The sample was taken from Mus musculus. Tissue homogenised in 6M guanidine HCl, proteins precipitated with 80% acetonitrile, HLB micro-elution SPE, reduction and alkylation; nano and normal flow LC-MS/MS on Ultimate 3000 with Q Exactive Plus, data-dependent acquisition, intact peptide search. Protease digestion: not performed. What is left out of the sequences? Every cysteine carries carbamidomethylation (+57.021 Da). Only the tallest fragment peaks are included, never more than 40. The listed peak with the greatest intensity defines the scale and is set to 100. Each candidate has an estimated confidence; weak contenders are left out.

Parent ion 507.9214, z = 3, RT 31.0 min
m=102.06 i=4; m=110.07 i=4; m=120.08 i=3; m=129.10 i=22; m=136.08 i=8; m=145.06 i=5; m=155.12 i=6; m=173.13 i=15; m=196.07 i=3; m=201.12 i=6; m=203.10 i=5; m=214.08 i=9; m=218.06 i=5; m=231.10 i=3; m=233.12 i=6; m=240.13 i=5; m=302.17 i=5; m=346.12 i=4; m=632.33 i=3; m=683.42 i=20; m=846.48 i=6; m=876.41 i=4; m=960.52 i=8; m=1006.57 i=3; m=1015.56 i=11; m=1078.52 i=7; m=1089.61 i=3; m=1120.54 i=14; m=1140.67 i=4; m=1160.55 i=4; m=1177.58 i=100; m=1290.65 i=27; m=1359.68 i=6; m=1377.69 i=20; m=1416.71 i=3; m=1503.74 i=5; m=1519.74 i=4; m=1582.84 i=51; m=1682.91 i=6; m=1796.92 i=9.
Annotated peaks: 302.17 is y3+ | 683.42 is y6+ | 846.48 is y7+ | 960.52 is y8+ | 1120.54 is y9+ | 1177.58 is y10+ | 1290.65 is y11+ | 1377.69 is y12+ | 145.06 is b2+ | 1160.55 is y10-NH3+ | 1359.68 is y12-H2O+ | 214.08 is b3-H2O+ | 173.13 is SL-CO internal | 201.12 is SL internal | 218.06 is GC internal | 136.08 is imm Y
Putative peptide: GSSLGCNYPRKPSV (confident, 99%)
Mods: only the fixed ones
Molecular formula: C64H104N20O21S
Intensity explained: 59%
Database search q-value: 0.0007
Protein: Chymotrypsin-like elastase family member 2A (Cela2a, P05208)
Position in protein: 240-253
Protein's organism: Mus musculus
Residues the ladder does not order: G1-S2, P9-K11, P12-V14